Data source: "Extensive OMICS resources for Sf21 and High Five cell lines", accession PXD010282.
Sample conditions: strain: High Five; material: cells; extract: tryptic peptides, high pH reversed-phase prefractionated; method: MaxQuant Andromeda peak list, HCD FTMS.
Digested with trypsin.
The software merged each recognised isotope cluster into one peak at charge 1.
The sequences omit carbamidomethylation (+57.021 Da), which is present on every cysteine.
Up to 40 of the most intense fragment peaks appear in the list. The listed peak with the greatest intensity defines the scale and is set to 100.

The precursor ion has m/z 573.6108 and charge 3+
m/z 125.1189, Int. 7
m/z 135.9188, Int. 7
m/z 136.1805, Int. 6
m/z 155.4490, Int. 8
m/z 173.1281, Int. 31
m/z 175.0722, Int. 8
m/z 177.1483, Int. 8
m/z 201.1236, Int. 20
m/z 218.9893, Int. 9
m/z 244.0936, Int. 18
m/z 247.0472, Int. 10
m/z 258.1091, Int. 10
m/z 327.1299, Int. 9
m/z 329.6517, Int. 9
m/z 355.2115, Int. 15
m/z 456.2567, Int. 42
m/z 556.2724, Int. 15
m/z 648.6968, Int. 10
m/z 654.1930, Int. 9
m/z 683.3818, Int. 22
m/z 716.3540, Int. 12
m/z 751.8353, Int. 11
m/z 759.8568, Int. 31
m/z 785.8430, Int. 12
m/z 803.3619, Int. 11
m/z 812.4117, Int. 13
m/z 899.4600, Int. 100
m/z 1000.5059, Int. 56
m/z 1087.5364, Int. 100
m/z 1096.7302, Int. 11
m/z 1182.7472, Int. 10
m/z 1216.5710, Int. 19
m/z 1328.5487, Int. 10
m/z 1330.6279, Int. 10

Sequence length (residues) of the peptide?
16 amino acid residues.

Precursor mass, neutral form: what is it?
That works out to 1717.811 Da: (m/z − 1.00728) × 3.

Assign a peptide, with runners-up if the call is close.
ISSTNESTSENITHAK
Confidence: firm
Other possibilities: none

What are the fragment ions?
355.2115 (y3), 456.2567 (y4), 683.3818 (y6), 899.4600 (y8), 1000.5059 (y9), 1087.5364 (y10), 1216.5710 (y11), 1330.6279 (y12), 759.8568 (y14^2), 803.3619 (y15^2), 201.1236 (b2), 173.1281 (a2), 175.0722 (internal SS), 244.0936 (internal NE)

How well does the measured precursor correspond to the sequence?
The error is -0.8 ppm, given a calculated m/z of 573.6112.

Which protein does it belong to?
Polyhomeotic-proximal chromatin protein-like isoform X1 (LOC113507882, A0A7E5X2I8, Trichoplusia ni), residues 1282 to 1297.

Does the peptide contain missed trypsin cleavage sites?
It has none.

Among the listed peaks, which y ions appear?
y3, y4, y6, y8, y9, y10, y11, y12, y14 and y15.